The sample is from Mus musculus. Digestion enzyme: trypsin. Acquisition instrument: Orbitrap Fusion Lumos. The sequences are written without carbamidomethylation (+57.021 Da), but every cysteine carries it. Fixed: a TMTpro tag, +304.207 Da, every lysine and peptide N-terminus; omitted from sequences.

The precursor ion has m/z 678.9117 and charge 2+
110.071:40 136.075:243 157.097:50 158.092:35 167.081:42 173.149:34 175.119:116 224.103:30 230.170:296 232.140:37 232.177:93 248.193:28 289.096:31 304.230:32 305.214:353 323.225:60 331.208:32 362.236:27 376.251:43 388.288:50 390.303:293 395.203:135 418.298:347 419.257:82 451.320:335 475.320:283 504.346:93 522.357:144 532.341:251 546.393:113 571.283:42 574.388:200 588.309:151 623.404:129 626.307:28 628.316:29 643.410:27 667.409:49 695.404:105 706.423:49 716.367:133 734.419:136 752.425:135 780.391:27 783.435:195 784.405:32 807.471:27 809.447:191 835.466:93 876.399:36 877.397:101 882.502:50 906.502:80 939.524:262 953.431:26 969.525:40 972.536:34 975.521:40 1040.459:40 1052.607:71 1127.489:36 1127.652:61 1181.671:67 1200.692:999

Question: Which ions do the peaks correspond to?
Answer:
y1	451.320
y2	522.357
y3	623.404
y4	783.435
y5	882.502
y6	939.524
b1	418.298
b2	475.320
b3	574.388
b4	734.419
b5	835.466
b6	906.502
y2-H2O	504.346
a1	390.303
a3	546.393
a4	706.423
a5	807.471
whole tag	305.214

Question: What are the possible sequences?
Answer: IGVCTAK
Certainty: near certain, 99%

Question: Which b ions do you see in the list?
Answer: b1, b2, b3, b4, b5 and b6.